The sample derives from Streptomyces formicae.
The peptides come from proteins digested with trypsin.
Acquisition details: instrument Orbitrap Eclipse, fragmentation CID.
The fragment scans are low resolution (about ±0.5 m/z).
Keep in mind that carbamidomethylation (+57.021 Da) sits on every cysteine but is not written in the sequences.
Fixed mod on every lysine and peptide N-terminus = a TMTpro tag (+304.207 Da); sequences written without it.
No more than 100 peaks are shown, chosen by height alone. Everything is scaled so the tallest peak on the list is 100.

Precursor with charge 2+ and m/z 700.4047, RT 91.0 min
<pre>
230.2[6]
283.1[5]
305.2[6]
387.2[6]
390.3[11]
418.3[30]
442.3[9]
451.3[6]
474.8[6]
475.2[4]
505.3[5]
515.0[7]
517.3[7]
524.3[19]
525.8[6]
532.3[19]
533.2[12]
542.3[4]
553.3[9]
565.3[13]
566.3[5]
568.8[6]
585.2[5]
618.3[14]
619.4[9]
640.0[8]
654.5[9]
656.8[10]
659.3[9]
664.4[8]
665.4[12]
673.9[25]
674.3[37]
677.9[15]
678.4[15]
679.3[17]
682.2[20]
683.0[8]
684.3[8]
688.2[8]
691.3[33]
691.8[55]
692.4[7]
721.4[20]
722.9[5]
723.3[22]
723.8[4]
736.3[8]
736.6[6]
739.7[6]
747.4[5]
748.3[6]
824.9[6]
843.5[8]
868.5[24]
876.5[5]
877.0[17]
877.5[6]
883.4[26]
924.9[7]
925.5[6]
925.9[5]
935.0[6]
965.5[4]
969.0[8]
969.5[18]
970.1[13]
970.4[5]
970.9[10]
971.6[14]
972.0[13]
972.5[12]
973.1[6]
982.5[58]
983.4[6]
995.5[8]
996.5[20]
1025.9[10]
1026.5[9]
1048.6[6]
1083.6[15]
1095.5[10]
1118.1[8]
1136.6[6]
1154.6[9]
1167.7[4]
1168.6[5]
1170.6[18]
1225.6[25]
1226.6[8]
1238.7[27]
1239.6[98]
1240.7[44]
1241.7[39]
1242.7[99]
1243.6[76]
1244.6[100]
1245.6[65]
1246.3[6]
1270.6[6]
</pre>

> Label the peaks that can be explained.
982.5,y9
691.8,precursor-H2O^2+
418.3,b1
883.4,b5
1225.6,b9
868.5,y8
721.4,y7
996.5,b6
532.3,b2
679.3,b3
1083.6,b7
390.3,a1
1154.6,b8
664.4,y6
1226.6,b9 isotope
736.3,b4
517.3,y5
983.4,y9 isotope
387.2,y4-NH3
1136.6,b8-H2O
965.5,y9-NH3

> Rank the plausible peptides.
LNFGFLSAAR [0.99]

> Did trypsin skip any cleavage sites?
None.

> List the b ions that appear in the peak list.
b1, b2, b3, b4, b5, b6, b7, b8 and b9.

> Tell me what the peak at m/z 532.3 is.
Assignment for m/z 532.3: b2, i.e. the first 2 residues (LN), charge 1+.

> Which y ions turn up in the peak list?
y5, y6, y7, y8 and y9.